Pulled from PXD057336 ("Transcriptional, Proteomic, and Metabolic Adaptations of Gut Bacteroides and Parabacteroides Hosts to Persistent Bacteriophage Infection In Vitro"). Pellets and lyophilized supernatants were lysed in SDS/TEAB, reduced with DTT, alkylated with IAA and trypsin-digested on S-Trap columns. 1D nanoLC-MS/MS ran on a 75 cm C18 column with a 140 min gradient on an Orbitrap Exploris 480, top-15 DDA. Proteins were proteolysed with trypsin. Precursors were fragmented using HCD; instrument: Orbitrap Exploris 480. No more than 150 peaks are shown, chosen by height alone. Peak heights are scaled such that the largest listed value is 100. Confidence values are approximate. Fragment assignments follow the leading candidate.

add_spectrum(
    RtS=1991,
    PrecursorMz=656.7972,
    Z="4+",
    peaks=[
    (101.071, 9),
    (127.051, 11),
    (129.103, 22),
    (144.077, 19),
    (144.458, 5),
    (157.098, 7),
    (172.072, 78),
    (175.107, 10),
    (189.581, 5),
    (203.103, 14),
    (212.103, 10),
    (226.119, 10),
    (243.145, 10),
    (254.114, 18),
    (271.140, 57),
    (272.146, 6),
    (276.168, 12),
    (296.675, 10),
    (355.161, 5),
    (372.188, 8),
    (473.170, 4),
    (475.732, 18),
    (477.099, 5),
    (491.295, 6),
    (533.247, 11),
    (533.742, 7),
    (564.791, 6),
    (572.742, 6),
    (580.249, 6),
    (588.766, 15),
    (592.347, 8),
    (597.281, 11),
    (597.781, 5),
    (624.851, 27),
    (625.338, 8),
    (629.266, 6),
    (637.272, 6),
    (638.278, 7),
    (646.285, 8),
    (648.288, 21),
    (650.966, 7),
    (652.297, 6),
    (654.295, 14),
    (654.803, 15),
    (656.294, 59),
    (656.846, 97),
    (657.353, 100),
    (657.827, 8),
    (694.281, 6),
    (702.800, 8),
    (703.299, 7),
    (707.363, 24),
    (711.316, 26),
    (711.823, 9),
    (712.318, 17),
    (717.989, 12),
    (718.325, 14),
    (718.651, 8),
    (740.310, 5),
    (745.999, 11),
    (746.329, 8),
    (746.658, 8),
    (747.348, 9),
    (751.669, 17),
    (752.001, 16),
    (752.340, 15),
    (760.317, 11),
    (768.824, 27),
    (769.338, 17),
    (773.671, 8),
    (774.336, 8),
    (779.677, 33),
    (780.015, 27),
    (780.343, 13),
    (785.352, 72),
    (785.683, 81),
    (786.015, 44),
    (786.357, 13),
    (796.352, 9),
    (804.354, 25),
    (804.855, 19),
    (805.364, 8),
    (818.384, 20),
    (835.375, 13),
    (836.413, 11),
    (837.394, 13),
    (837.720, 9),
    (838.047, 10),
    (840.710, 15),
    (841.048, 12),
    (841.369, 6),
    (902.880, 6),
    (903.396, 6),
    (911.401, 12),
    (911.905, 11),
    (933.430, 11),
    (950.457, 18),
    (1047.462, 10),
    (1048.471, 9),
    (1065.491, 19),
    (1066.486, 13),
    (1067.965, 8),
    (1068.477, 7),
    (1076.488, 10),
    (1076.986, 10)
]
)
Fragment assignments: 276.17 -> y2 | 491.30 -> y4 | 592.35 -> y5 | 296.68 -> y5²⁺ | 707.36 -> y6 | 836.41 -> y7 | 950.46 -> y8 | 475.73 -> y8²⁺ | 1065.49 -> y9 | 533.25 -> y9²⁺ | 597.28 -> y10²⁺ | 654.30 -> y11²⁺ | 711.32 -> y12²⁺ | 768.82 -> y13²⁺ | 804.35 -> y14²⁺ | 911.40 -> y16²⁺ | 1076.49 -> y19²⁺ | 717.99 -> y19³⁺ | 751.67 -> y20³⁺ | 785.35 -> y21³⁺ | 818.38 -> y22³⁺ | 837.39 -> y23³⁺ | 172.07 -> b2 | 271.14 -> b3 | 372.19 -> b4 | 933.43 -> y8-NH3 | 1047.46 -> y9-H2O | 588.77 -> y10-NH3²⁺ | 702.80 -> y12-NH3²⁺ | 760.32 -> y13-NH3²⁺ | 902.88 -> y16-NH3²⁺ | 1067.97 -> y19-NH3²⁺ | 254.11 -> b3-NH3 | 355.16 -> b4-NH3 | 144.08 -> a2 | 243.15 -> a3 | 652.30 -> parent-H2O⁴⁺ | 129.10 -> GV-CO internal | 157.10 -> GV internal | 175.11 -> TT-CO internal | 203.10 -> TT internal | 101.07 -> Imm-Q | 272.15 -> b3 iso1 | 597.78 -> y10²⁺ iso1 | 703.30 -> y12-NH3²⁺ iso1 | 711.82 -> y12²⁺ iso1 | 718.33 -> y19³⁺ iso1 | 752.00 -> y20³⁺ iso1 | 752.34 -> y20³⁺ iso2 | 785.68 -> y21³⁺ iso1 | 786.02 -> y21³⁺ iso2 | 804.86 -> y14²⁺ iso1 | 911.91 -> y16²⁺ iso1 | 1048.47 -> y9-H2O iso1 | 1066.49 -> y9 iso1 | 1076.99 -> y19²⁺ iso1
Match: NGVTTSDKDVADNNQDNEDTSKTR
Estimated confidence: confident
Alternatives: none in contention
Calculated monoisotopic mass: 2623.1594 Da | Precursor mass error: +0.1 ppm | Observed mass: 2623.160 Da | Residues whose order the peaks leave open: S6-K8, D9-V10, S21-K22, T23-R24